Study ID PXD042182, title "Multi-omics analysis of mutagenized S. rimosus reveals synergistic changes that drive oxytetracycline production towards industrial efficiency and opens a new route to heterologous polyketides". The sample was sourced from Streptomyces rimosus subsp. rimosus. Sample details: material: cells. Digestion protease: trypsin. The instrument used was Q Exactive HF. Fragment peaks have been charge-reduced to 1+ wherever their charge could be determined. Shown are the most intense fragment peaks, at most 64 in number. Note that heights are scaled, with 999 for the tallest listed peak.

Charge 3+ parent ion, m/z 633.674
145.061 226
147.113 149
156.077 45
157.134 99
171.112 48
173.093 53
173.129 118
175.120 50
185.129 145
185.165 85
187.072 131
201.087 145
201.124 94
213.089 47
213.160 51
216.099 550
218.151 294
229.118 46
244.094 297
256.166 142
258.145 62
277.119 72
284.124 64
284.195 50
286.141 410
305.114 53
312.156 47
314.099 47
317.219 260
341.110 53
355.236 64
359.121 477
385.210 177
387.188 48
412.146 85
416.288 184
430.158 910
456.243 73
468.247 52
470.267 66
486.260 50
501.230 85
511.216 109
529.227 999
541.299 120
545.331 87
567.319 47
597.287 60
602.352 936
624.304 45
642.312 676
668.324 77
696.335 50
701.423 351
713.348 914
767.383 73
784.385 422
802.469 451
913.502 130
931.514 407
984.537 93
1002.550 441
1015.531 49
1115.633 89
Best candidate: [Carbamidomethyl]-DADAVLAALAETVGEVVAK, probability 0.50; or D[Carbamidomethyl]ADAVLAALAETVGEVVAK, probability 0.10; or DAD[Carbamidomethyl]AVLAALAETVGEVVAK, probability 0.10; or something else, probability 0.30
The doubt is over which residue is modified.
Annotation for the leading candidate: 145.061 a1, 147.113 y1, 157.134 internal LA-CO, 171.112 internal AV, 173.093 internal AE-CO, 185.129 internal LA, 185.165 internal VL-CO, 187.072 internal AD, 201.087 internal AE, 201.124 y2-NH3, 213.160 internal VL, 216.099 a2, 218.151 y2, 229.118 internal EV, 244.094 b2, 256.166 internal LAA, 258.145 internal TVG, 284.195 internal AVL, 286.141 internal DAV, 317.219 y3, 341.110 b3-H2O, 355.236 internal AVLA, 359.121 b3, 385.210 internal ALAE, 387.188 internal ETVG, 412.146 b4-H2O, 416.288 y4, 430.158 b4, 501.230 a5, 511.216 b5-H2O, 529.227 b5, 545.331 y5, 602.352 y6, 624.304 b6-H2O, 642.312 b6, 701.423 y7, 713.348 b7, 784.385 b8, 802.469 y8, 913.502 y9-H2O, 931.514 y9, 984.537 y10-H2O, 1002.550 y10, 1115.633 y11